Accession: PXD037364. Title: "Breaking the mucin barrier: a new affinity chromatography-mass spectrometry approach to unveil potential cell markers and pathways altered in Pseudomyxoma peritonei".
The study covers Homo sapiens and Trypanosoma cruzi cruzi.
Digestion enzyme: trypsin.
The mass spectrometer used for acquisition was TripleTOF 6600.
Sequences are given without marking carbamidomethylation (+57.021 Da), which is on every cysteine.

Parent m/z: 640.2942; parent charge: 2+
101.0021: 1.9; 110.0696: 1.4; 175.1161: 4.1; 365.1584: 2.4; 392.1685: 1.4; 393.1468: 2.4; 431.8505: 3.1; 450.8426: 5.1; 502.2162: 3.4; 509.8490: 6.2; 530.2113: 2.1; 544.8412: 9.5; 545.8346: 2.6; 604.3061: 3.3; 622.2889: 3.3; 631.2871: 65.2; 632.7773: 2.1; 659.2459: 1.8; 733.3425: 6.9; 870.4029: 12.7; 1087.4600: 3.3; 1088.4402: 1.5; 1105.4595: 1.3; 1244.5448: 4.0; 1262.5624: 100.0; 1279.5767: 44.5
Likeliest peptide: QGSHHEQSVDR
Probability correct: 90%
Modified residues: none
Formula: C50H78N20O20
Matched intensity: 51%
Cleavages seen: 4 of 10
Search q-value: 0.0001
Protein: Filaggrin (FLG, P20930)
Measured neutral mass: 1278.574 Da
Explained peaks: 110.0696 -> immonium H, 175.1161 -> y1, 392.1685 -> b4-H2O, 393.1468 -> b4-NH3, 530.2113 -> b5-NH3, 604.3061 -> y5, 631.2871 -> precursor-H2O(2+), 659.2459 -> b6-NH3, 733.3425 -> y6, 870.4029 -> y7, 1087.4600 -> b10-H2O, 1088.4402 -> b10-NH3, 1105.4595 -> b10, 1279.5767 -> precursor